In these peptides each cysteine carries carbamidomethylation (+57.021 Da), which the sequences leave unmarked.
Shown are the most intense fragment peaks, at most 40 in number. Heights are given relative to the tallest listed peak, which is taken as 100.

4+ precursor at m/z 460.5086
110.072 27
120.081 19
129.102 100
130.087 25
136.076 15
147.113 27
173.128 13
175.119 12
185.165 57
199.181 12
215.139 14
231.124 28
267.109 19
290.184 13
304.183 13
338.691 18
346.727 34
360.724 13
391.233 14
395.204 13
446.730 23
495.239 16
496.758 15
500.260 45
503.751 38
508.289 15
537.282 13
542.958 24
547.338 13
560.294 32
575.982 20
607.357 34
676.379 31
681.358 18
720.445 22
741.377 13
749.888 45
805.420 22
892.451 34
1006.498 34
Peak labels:
* 110.072 = immonium H
* 120.081 = immonium F
* 129.102 = y1-H2O
* 130.087 = y1-NH3
* 147.113 = y1
* 185.165 = a2
* 267.109 = int. HE
* 304.183 = b5++
* 338.691 = y5++
* 360.724 = b6++
* 391.233 = y3
* 395.204 = int. KHE
* 446.730 = y7++
* 495.239 = y8-NH3++
* 500.260 = y12+++
* 503.751 = y8++
* 508.289 = int. KHEI
* 542.958 = y13+++
* 547.338 = y4
* 560.294 = y9++
* 575.982 = y14+++
* 607.357 = b5
* 676.379 = y5
* 681.358 = y11++
* 720.445 = b6
* 741.377 = y12-NH3++
* 749.888 = y12++
* 805.420 = y6
* 892.451 = y7
* 1006.498 = y8
Peptide: LVKHEIINSEERPFK
Est. probability: 99%
Could also be: none
Modified residues: none | Monoisotopic mass: 1838.0050 Da | Precursor mass error: +0.1 ppm | Bond coverage: 13 of 14 | Order not fixed by the main ion series: P13-F14

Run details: Sample details: run type: standard. The fragmentation method was HCD. No biological sample was used; the peptides were synthesised.